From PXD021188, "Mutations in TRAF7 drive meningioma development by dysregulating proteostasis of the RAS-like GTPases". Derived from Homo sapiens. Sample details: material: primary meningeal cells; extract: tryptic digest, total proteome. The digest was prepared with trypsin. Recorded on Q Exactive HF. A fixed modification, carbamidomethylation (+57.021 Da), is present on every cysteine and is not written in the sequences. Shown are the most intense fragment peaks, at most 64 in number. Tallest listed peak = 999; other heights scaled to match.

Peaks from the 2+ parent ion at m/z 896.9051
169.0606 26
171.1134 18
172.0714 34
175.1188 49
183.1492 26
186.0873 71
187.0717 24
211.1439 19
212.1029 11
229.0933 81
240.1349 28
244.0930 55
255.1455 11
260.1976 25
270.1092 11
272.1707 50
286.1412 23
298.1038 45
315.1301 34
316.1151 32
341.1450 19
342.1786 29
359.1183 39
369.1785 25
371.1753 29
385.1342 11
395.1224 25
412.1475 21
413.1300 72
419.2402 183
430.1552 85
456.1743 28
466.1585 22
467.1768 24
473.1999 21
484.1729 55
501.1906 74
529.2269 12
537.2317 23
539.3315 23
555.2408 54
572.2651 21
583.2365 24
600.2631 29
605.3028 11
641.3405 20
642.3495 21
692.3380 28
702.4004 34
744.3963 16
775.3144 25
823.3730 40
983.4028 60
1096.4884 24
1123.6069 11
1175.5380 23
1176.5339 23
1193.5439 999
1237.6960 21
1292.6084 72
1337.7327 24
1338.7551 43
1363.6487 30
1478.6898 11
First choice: ANEDAVPLCMSADFPR (firm)
Molecular formula: C75H117N21O26S2
Monoisotopic mass: 1791.7920 Da
Precursor error: +2.0 ppm
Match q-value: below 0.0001
Source protein: Alpha-ketoglutarate-dependent dioxygenase FTO (FTO, Q9C0B1)
Position in protein: 163-178
Fragment assignments: 169.0606 -> b2-17, 171.1134 -> internal-AV, 175.1188 -> y1, 183.1492 -> internal-PL-28, 186.0873 -> b2, 187.0717 -> internal-DA, 211.1439 -> internal-PL, 244.0930 -> internal-NE, 255.1455 -> y2-17, 272.1707 -> y2, 286.1412 -> internal-DAV, 298.1038 -> b3-17, 315.1301 -> b3, 316.1151 -> internal-EDA, 359.1183 -> internal-NED, 371.1753 -> internal-PLC, 412.1475 -> b4-18, 413.1300 -> b4-17, 419.2402 -> y3, 430.1552 -> b4, 473.1999 -> a5, 484.1729 -> b5-17, 501.1906 -> b5, 572.2651 -> a6, 583.2365 -> b6-17, 600.2631 -> b6, 605.3028 -> y5, 692.3380 -> y6, 823.3730 -> y7, 983.4028 -> y8, 1096.4884 -> y9, 1175.5380 -> y10-18, 1176.5339 -> y10-18 13C, 1193.5439 -> y10, 1292.6084 -> y11, 1363.6487 -> y12, 1478.6898 -> y13